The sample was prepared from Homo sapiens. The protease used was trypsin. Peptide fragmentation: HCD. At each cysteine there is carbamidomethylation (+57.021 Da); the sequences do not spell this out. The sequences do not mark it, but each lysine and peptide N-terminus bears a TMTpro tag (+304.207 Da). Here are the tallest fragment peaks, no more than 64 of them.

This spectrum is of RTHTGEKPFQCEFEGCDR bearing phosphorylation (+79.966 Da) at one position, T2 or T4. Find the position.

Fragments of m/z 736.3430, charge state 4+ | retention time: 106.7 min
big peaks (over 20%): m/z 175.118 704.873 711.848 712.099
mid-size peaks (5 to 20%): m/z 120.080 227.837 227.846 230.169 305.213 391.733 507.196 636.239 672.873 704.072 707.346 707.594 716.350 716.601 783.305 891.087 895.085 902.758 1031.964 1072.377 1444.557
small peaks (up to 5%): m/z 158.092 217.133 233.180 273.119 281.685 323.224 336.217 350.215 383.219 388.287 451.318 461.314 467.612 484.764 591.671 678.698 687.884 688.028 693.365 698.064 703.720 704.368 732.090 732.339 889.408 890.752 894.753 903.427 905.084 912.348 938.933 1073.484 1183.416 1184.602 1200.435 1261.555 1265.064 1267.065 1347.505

There is a fit between b2++ at 281.685 and b3++ at 350.215 and T4, and none between b2++ at 281.685 and b3++ at 350.215 and T2. Modification site T4, peptide RTHT(+79.97)GEKPFQCEFEGCDR.

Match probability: 98%
What each peak is:
- F immonium, 120.080
- y1-NH3, 158.092
- y1, 175.118
- y2-NH3, 273.119
- b2++, 281.685
- tag ion, 305.213
- b3++, 350.215
- b4-H3PO4++, 391.733
- b1, 461.314
- b6-H3PO4++, 484.764
- y4, 507.196
- y5, 636.239
- p-H3PO4++++, 711.848
- p-H3PO4++++ iso1, 712.099
- p-NH3++++, 732.090
- p-NH3++++ iso1, 732.339
- y6, 783.305
- y7, 912.348
- y12++, 938.933
- y14++, 1031.964
- y8, 1072.377
- y15-H3PO4++, 1073.484
- y9-NH3, 1183.416
- y9, 1200.435
- y10, 1347.505
- y11, 1444.557